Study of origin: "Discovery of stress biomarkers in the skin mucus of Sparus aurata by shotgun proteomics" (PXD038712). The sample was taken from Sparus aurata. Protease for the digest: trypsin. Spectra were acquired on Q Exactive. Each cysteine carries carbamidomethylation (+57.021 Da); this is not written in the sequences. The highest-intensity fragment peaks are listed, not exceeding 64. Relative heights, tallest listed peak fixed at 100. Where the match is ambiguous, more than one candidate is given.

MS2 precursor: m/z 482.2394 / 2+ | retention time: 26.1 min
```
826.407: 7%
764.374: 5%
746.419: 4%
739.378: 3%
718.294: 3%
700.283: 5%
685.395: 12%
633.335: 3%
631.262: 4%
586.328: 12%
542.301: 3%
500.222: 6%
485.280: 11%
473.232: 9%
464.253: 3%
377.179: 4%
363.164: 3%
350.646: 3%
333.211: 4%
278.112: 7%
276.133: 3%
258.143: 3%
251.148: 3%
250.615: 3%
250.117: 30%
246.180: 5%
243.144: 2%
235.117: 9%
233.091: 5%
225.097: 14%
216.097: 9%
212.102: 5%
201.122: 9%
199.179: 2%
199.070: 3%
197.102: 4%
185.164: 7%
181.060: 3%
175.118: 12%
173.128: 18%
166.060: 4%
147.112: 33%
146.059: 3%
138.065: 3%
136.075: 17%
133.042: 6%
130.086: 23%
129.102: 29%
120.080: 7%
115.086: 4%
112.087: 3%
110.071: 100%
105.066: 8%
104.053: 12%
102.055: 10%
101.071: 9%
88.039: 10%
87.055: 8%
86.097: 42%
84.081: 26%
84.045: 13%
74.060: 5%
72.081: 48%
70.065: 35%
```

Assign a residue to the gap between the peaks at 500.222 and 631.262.
The interval measures 131.040 and matches methionine (M), residue mass 131.040.

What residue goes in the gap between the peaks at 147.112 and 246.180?
A difference of 99.068 is observed; it matches valine (V), residue mass 99.068.

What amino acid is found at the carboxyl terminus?
Lysine, written K.

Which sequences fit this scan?
- HSFQMSVK: confident

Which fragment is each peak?
72.08 is imm. V | 84.05 is imm. Q-NH3 | 84.08 is imm. K-NH3 | 101.07 is imm. Q | 104.05 is imm. M | 110.07 is imm. H | 120.08 is imm. F | 129.10 is y(1)-H2O | 130.09 is y(1)-NH3 | 147.11 is y(1) | 197.10 is a(2) | 225.10 is b(2) | 246.18 is y(2) | 250.62 is b(4)²⁺ | 276.13 is int. FQ | 333.21 is y(3) | 350.65 is b(6)-H2O²⁺ | 363.16 is int. SFQ | 464.25 is y(4) | 473.23 is precursor-H2O²⁺ | 500.22 is b(4) | 631.26 is b(5) | 700.28 is b(6)-H2O | 718.29 is b(6) | 739.38 is y(6) | 826.41 is y(7)

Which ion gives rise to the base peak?
mz=110.071; ion=imm. H; description=the immonium ion of histidine